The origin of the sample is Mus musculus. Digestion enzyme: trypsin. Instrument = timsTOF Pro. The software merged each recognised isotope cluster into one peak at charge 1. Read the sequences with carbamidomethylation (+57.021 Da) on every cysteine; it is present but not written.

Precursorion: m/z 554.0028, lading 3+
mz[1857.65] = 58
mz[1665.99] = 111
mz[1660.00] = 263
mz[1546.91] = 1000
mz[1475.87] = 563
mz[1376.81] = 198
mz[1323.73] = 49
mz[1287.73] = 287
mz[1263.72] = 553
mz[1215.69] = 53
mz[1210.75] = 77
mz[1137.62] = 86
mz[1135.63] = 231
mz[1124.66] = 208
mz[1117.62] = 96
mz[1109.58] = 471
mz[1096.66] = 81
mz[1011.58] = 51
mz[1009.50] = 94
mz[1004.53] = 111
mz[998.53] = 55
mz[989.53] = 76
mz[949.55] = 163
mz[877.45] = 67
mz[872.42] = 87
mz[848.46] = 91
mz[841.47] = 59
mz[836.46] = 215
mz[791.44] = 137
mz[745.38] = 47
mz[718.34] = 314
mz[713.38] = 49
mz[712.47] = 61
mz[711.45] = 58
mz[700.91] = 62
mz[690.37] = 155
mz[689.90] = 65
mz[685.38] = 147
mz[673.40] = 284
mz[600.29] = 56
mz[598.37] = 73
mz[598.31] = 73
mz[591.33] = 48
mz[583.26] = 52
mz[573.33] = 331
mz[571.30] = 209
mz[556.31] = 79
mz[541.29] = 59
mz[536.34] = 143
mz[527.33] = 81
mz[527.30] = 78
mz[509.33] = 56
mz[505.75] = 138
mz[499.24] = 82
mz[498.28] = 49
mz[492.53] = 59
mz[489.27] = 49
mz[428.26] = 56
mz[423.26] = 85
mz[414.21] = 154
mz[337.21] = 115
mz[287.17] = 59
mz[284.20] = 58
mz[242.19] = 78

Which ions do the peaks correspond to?
| m/z | ion |
|---|---|
| 423.26 | y3 |
| 536.34 | y4 |
| 673.40 | y5 |
| 337.21 | y5 2+ |
| 836.46 | y6 |
| 949.55 | y7 |
| 1135.63 | y8 |
| 1263.72 | y9 |
| 1376.81 | y10 |
| 1475.87 | y11 |
| 1546.91 | y12 |
| 284.20 | b3 |
| 711.45 | b6 |
| 1124.66 | b9 |
| 700.91 | b11 2+ |
| 242.19 | y2-H2O |
| 1096.66 | a9 |
| 1660.00 | precursor |
| 414.21 | LYH internal |
| 428.26 | LKW internal |
| 527.30 | LYHL internal |
| 527.33 | VLKW internal |
| 591.33 | KWLY internal |
| 600.29 | WLYH internal |

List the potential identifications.
IAVLKWLYHLYIK
How sure: 0.99